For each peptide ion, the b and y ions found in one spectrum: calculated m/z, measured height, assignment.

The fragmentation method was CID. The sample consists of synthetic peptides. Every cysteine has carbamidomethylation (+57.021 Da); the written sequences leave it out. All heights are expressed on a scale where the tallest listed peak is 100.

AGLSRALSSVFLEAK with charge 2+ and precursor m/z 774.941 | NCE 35
218.150 2 y2
242.150 1 b3
329.182 13 b4
335.206 1 b7^2+
347.193 8 y3
397.226 1 y7^2+
422.238 4 b9^2+
460.277 11 y4
471.772 4 b10^2+
485.283 9 b5
497.284 4 y9^2+
545.306 10 b11^2+
556.320 5 b6
607.345 28 y5
610.854 10 y11^2+
654.370 17 y12^2+
666.370 7 b13^2+
669.404 29 b7
701.888 11 b14^2+
706.413 12 y6
710.912 33 y13^2+
739.422 30 y14^2+
756.436 100 b8
793.445 11 y7
843.468 11 b9
880.477 21 y8
942.537 50 b10
993.562 9 y9
1064.599 9 y10
1089.605 50 b11
1202.689 39 b12
1220.700 2 y11
1307.732 1 y12
1331.732 94 b13
1402.769 42 b14
1420.816 21 y13

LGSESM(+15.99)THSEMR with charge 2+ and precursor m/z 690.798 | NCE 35
258.145 1 b3
306.159 9 y2
387.187 2 b4
435.202 2 y3
497.708 3 y8^2+
522.234 17 y4
562.229 1 y9^2+
603.742 1 b11^2+
605.745 8 y10^2+
621.255 1 b6
634.256 8 y11^2+
659.293 100 y5
722.303 2 b7
760.341 5 y6
859.361 6 b8
907.376 2 y7
946.393 1 b9
994.408 7 y8
1075.436 6 b10
1123.451 1 y9
1206.477 3 b11
1267.504 1 y11

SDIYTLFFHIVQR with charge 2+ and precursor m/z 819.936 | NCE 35
303.178 5 y2
316.150 6 b3
400.232 2 y6^2+
402.246 18 y3
473.767 5 y7^2+
479.214 3 b4
515.330 25 y4
530.309 5 y8^2+
580.261 8 b5
580.832 15 y9^2+
619.316 1 b10^2+
652.389 60 y5
662.364 27 y10^2+
693.345 8 b6
718.906 67 y11^2+
732.880 1 b12^2+
776.420 2 y12^2+
799.457 69 y6
840.414 5 b7
946.526 100 y7
987.482 7 b8
1059.610 42 y8
1124.541 16 b9
1160.657 35 y9
1237.625 22 b10
1323.721 10 y10
1336.694 11 b11
1436.805 1 y11
1464.752 9 b12

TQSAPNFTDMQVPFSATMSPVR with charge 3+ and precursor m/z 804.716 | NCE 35
229.640 1 y4^2+
230.114 3 b2
274.187 1 y2
295.160 1 y5^2+
317.146 2 b3
371.240 8 y3
381.202 2 y7^2+
388.183 8 b4
424.718 2 y8^2+
458.272 13 y4
485.235 3 b5
498.253 7 y9^2+
546.779 24 y10^2+
589.313 6 y5
596.313 10 y11^2+
599.278 4 b6
690.360 9 y6
725.863 22 y13^2+
746.347 21 b7
761.397 52 y7
783.376 45 y14^2+
847.394 5 b8
848.429 15 y8
907.434 7 y16^2+
962.421 9 b9
964.456 8 y17^2+
995.498 7 y9
1012.982 25 y18^2+
1048.501 10 y19^2+
1092.017 18 y20^2+
1092.551 100 y10
1093.462 47 b10
1156.046 2 y21^2+
1191.619 4 y11
1221.521 16 b11
1319.678 1 y12
1320.589 30 b12
1417.642 1 b13
1564.710 1 b14
1565.745 2 y14
1813.861 1 y16

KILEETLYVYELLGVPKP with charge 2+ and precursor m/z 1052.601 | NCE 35
341.218 10 y3
355.270 2 b3
440.287 3 y4
484.313 8 b4
497.308 9 y5
508.295 5 y9^2+
545.313 5 b9^2+
610.392 15 y6
613.356 13 b5
639.361 1 y11^2+
691.366 1 b11^2+
714.403 11 b6
723.476 12 y7
746.427 5 y13^2+
804.450 14 b13^2+
827.487 36 b7
852.519 11 y8
875.469 4 y15^2+
882.495 12 b15^2+
931.021 14 b16^2+
932.011 5 y16^2+
988.553 61 y17^2+
990.551 67 b8
995.069 81 b17^2+
1015.582 100 y9
1089.619 25 b9
1114.651 31 y10
1252.682 11 b10
1277.714 53 y11
1381.725 12 b11
1390.798 19 y12
1491.846 28 y13
1494.809 16 b12
1607.893 23 b13
1620.888 10 y14
1664.915 8 b14
1749.931 2 y15
1763.983 51 b15
1861.036 3 b16
1863.015 5 y16
1976.099 1 y17